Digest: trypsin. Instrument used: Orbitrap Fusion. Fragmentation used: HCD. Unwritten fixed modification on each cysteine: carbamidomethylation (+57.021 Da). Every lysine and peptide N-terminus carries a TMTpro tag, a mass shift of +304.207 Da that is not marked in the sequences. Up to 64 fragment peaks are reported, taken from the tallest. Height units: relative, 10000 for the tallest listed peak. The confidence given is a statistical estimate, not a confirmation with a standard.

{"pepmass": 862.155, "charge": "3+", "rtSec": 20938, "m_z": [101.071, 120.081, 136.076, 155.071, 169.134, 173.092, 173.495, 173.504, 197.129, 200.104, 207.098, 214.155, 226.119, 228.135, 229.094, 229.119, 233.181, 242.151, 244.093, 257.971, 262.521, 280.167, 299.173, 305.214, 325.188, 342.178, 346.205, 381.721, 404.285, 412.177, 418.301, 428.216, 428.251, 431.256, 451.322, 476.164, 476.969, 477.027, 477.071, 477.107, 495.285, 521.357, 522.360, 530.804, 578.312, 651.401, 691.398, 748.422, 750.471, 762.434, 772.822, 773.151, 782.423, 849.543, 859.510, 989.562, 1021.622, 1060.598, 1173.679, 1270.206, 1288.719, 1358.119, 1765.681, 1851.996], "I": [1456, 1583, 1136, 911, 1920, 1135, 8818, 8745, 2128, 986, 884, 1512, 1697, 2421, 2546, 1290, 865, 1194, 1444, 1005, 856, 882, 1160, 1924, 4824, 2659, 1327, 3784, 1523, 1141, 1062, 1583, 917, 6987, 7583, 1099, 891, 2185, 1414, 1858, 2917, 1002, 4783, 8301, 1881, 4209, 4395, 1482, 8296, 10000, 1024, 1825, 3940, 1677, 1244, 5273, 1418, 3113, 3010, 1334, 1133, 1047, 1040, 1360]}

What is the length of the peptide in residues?
19 residues in total.

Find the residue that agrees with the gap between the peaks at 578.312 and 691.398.
Measured gap 113.086 versus residue mass 113.084: a match to leucine or isoleucine (L/I).

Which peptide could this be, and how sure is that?
SGELAVQALDQFATVVEAK [99%]

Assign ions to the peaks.
Imm-Q = 101.071; Imm-F = 120.081; AVQ internal = 299.173; cleaved tag = 305.214; QALD internal = 428.216; b2-H2O = 431.256; y1 = 451.322; y2 = 522.360; b3 = 578.312; y3 = 651.401; b4 = 691.398; y4 = 750.471; b5 = 762.434; y5 = 849.543; b7 = 989.562; y7 = 1021.622; b8 = 1060.598; b9 = 1173.679; b10 = 1288.719

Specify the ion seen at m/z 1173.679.
m/z 1173.679 corresponds to b9, i.e. the first 9 residues (SGELAVQAL), charge 1+.

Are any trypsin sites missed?
No.